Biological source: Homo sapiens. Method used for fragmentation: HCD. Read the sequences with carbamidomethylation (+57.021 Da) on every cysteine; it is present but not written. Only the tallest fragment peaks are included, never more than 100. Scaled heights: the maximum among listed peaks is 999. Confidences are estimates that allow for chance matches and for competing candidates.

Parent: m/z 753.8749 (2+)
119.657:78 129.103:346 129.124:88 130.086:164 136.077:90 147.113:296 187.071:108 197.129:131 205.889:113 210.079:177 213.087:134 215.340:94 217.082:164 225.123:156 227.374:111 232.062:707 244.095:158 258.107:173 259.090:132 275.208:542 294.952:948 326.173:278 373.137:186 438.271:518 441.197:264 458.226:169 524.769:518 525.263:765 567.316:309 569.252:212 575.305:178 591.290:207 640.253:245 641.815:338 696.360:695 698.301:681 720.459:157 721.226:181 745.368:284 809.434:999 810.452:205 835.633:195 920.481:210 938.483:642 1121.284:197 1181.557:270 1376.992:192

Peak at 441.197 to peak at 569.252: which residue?
The residue mass of glutamine (Q) is 128.059, which matches the gap of 128.055.

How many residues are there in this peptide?
The peptide has 12 residues.

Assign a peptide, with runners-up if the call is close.
[Gln->pyro-Glu]-QLTDQELEEYKK (confidence 99%)

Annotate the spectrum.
[(809.434, "y(6)"), (525.263, "y(8)-17^2"), (696.360, "y(5)"), (698.301, "b(6)"), (938.483, "y(7)"), (275.208, "y(2)"), (438.271, "y(3)"), (524.769, "y(8)-18^2"), (129.103, "y(1)-18"), (641.815, "y(10)^2"), (567.316, "y(4)"), (147.113, "y(1)"), (745.368, "p-17^2"), (326.173, "b(3)"), (1181.557, "y(9)"), (441.197, "b(4)"), (569.252, "b(5)"), (920.481, "y(7)-18"), (591.290, "y(9)^2"), (373.137, "internal-DQE"), (258.107, "internal-QE"), (458.226, "internal-LTDQ"), (217.082, "internal-TD"), (130.086, "y(1)-17"), (244.095, "internal-DQ"), (225.123, "b(2)"), (197.129, "a(2)"), (136.077, "Imm-Y")]